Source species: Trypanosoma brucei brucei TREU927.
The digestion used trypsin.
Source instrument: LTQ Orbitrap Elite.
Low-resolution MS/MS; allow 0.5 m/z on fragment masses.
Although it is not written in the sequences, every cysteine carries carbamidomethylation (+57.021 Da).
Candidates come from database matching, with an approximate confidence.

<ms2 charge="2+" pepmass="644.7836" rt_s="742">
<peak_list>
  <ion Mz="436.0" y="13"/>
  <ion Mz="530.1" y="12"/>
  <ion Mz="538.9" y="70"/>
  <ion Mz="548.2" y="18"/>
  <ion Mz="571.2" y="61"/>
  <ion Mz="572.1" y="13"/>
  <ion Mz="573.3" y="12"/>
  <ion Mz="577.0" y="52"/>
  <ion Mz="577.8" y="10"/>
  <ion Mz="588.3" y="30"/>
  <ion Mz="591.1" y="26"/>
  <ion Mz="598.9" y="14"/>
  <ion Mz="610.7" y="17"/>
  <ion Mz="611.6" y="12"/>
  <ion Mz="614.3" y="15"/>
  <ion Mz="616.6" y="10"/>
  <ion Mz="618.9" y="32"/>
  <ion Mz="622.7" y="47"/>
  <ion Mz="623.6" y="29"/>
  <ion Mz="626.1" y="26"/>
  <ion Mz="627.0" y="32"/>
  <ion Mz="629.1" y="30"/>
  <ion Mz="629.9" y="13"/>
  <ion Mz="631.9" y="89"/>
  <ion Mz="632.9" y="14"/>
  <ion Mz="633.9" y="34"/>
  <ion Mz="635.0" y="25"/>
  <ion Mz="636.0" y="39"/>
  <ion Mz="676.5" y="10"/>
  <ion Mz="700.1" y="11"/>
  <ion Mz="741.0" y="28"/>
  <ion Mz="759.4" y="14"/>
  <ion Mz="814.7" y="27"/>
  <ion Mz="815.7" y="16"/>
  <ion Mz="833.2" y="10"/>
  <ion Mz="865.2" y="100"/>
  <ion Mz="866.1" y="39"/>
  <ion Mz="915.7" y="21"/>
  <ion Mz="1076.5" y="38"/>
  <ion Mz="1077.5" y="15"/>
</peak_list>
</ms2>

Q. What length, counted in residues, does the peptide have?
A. It has 10 residues.

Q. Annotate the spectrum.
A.
436.0  y3
530.1  b5
538.9  y8(2+)
588.3  y9(2+)
636.0  prec-H2O(2+)
759.4  y5
1076.5  y8
1077.5  y8 iso1

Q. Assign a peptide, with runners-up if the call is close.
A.
* LVSDDWHCEK	firm

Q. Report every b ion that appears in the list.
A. b5.

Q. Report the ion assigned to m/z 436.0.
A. Peak m/z 436.0 -> y3: the last 3 residues (CEK), charge 1+.

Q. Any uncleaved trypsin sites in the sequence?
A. Missed cleavages: none.